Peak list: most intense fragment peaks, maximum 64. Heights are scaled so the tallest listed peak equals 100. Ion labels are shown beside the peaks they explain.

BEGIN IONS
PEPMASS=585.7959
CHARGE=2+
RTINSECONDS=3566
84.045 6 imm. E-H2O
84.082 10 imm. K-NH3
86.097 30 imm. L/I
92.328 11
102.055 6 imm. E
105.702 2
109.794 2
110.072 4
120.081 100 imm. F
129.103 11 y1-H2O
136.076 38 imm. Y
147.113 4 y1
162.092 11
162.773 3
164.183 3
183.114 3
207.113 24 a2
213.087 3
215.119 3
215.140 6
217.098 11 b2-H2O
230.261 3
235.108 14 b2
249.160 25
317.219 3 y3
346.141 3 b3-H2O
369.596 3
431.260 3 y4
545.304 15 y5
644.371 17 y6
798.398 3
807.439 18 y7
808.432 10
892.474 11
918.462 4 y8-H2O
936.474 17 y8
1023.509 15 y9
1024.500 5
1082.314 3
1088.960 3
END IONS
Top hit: FSEYVNNGLK [0.99]
Theoretical neutral mass: 1169.5717 Da | Precursor mass error: +4.7 ppm | Explained intensity: 75% | Protein match: Mitochondrial import inner membrane translocase subunit Tim21 (Timm21, Q8CCM6) | Position in protein: 178-187 | Residues whose order the peaks leave open: G8-L9

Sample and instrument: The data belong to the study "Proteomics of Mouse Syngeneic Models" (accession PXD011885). The sample was prepared from Mus musculus. Lysis in 100 mM sodium carbonate; 20,000 g pellet as membrane fraction solubilised in RIPA; FASP digestion with trypsin/LysC; nano-LC C18 EASY-Spray column on Q Exactive, label-free (LFQ). Experimental condition: strain: F9; tumor type: teratocarcinoma; extract: membrane-enriched fraction. Proteins were digested with trypsin. Acquisition: HCD on Q Exactive.